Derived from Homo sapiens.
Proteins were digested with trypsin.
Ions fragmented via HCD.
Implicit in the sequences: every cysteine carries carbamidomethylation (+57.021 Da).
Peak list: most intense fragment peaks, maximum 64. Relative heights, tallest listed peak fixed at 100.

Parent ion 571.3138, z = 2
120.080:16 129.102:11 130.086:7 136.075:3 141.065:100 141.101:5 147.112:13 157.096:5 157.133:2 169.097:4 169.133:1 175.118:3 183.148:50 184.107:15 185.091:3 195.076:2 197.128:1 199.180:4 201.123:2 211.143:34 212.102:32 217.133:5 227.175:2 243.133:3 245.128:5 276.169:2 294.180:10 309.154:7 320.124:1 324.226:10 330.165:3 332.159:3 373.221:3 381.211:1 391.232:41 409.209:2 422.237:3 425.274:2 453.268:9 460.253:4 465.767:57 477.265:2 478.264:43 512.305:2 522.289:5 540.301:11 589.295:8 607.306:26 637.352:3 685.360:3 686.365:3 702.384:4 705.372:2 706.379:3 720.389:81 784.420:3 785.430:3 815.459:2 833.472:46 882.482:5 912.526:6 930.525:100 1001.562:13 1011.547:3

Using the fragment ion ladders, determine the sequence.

Precursor m/z 571.3138 at 2+ works out to 1140.613 Da neutral mass.

Reading the y ions from the C-terminus, with water plus a proton (19.018) as the start:
y1 147.112: +128.094 = K
y2 294.180: +147.068 = F
y3 391.232: +97.052 = P
y4 478.264: +87.032 = S
y5 607.306: +129.042 = E
y6 720.389: +113.083 = L/I
y7 833.472: +113.083 = L/I
y8 930.525: +97.053 = P
y9 1001.562: +71.037 = A
Whole peptide (MH+) minus the last y ion: 140.06 = P with the terminal +43.01

Starting from a proton (1.007), the b series reads from the N-terminus:
b1 141.065: +140.058 = P with the terminal +43.01
b2 212.102: +71.037 = A
b3 309.154: +97.052 = P
b4 422.237: +113.083 = L/I

Record: peptide [Carbamyl]-PAPLLESPFK, matched; mass 1140.618 Da, calculated. Telling L from I takes more than these masses.

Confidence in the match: 0.99
Peak identities: 147.11 = y1 | 294.18 = y2 | 391.23 = y3 | 478.26 = y4 | 607.31 = y5 | 720.39 = y6 | 833.47 = y7 | 930.53 = y8 | 465.77 = y8++ | 1001.56 = y9 | 141.07 = b1 | 212.10 = b2 | 309.15 = b3 | 422.24 = b4 | 129.10 = y1-H2O | 130.09 = y1-NH3 | 276.17 = y2-H2O | 373.22 = y3-H2O | 460.25 = y4-H2O | 589.30 = y5-H2O | 702.38 = y6-H2O | 815.46 = y7-H2O | 184.11 = a2 | 141.10 = int(AP-CO) | 157.10 = int(SP-CO) | 169.10 = int(AP) | 183.15 = int(PL-CO) | 185.09 = int(SP) | 199.18 = int(LL-CO) | 211.14 = int(PL) | 217.13 = int(PF-CO) | 227.18 = int(LL) | 243.13 = int(LE) | 245.13 = int(PF) | 324.23 = int(PLL) | 330.17 = int(LES) | 332.16 = int(SPF) | 453.27 = int(PLLE) | 540.30 = int(PLLES) | 637.35 = int(PLLESP) | 120.08 = imm. F